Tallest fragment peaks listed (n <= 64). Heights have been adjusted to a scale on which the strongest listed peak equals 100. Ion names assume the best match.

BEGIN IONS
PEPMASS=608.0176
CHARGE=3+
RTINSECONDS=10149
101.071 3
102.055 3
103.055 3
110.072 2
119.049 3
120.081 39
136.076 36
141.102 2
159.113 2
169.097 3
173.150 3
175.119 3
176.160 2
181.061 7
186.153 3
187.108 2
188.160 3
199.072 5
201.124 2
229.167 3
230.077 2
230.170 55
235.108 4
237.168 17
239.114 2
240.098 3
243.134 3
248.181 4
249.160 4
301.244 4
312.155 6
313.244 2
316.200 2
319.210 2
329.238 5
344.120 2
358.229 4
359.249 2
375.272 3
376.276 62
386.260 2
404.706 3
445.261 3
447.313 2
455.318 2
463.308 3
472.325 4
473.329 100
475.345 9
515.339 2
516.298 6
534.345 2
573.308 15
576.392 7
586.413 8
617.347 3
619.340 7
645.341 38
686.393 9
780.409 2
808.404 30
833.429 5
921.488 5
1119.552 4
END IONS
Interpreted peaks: 376.276 (y1) | 473.329 (y2) | 237.168 (y2 2+) | 586.413 (y3) | 358.229 (b1) | 445.261 (b2) | 516.298 (b3) | 645.341 (b4) | 808.404 (b5) | 921.488 (b6) | 359.249 (y1-NH3) | 455.318 (y2-H2O) | 1119.552 (b8-H2O) | 617.347 (a4) | 780.409 (a5) | 159.113 (int(SV-CO)) | 169.097 (int(SV-H2O)) | 187.108 (int(SV)) | 243.134 (int(IE)) | 101.071 (Q immonium) | 102.055 (E immonium) | 136.076 (Y immonium) | 230.170 (intact tag)
Candidates, best first:
  [+229.1629]-QSAEYIESVLPK[+229.1629] - very high, 99%
PTMs: a TMT 6/10/11-plex tag on the N-terminus and a TMT 6/10/11-plex tag on K12
Chemical formula: C77[13C]8H138N16[15N]2O25
Mass error: +1.1 ppm
Intensity explained: 67%
Bond coverage: 9 of 11
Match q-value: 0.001
Species: Emiliania huxleyi
Order not shown by the fragments: E7-V9

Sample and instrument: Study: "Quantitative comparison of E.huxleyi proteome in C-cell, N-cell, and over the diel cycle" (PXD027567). Origin (species): Emiliania huxleyi. Digestion enzyme: trypsin. Fragmentation was carried out by HCD, with Q Exactive HF as the instrument.